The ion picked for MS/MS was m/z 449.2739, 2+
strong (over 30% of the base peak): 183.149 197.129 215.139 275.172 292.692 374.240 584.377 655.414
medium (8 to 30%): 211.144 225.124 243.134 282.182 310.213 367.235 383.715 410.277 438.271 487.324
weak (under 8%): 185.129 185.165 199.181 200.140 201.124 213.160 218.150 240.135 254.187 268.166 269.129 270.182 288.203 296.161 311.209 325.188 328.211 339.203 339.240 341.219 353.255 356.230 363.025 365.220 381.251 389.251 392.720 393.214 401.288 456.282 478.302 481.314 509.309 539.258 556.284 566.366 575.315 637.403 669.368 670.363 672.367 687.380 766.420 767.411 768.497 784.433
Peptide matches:
#1 ELAPIVGAK (confidence 0.99)
Modifications: none
Formula: C41H72N10O12
Bond coverage: 7 of 8
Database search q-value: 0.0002
Species: Chlorobaculum tepidum
Neutral mass: 896.533 Da
Residues whose order the peaks leave open: A8-K9
Annotated peaks: y2 +AK 218.15 | y3 +G 275.17 | y4 +V 374.24 | y5 +I 487.32 | y6 +P 584.38 | y6++ 292.69 | y7 +A 655.41 | y7++ 328.21 | y8 +L 768.50 | b2 +EL 243.13 | y2-H2O 200.14 | y2-NH3 201.12 | y4-H2O 356.23 | b2-H2O 225.12 | b3-H2O 296.16 | b4-H2O 393.21 | a2 215.14 | int PI-CO 183.15 | int LA 185.13 | int IV-CO 185.17 | int PI 211.14 | int IV 213.16 | int IVG 270.18 | int LAP 282.18 | int PIV 310.21 | int IVGA 341.22 | int PIVG 367.24 | int APIV 381.25 | int PIVGA 438.27

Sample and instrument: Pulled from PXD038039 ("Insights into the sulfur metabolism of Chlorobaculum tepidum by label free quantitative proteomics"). Origin (species): Chlorobaculum tepidum TLS. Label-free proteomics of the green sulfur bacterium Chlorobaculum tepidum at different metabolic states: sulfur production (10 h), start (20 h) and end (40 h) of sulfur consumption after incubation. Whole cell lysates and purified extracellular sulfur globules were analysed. Sample conditions: material: extracellular sulfur globules; time: 40 hours post incubation. The enzyme used for digestion was trypsin. Tandem mass spectra were obtained by HCD.